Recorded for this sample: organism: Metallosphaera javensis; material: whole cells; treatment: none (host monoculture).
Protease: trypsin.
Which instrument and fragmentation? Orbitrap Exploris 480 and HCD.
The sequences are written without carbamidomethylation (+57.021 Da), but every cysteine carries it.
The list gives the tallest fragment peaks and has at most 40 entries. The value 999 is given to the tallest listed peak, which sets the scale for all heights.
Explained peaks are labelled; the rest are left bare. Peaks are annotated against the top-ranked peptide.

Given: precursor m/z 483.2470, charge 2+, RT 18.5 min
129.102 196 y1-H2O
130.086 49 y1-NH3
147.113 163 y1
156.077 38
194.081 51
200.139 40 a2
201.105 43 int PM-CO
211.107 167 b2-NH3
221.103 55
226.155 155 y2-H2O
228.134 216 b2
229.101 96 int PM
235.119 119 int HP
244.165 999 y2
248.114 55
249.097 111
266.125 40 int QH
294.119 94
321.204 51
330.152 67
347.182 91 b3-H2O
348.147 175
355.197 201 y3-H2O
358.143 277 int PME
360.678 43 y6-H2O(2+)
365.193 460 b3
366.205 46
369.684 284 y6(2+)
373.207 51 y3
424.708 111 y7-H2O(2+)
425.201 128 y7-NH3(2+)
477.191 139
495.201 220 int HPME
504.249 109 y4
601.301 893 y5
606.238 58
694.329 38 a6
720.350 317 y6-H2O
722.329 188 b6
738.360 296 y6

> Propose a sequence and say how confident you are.
VQHPMEPK
How sure: almost certain
Lower-ranked matches: none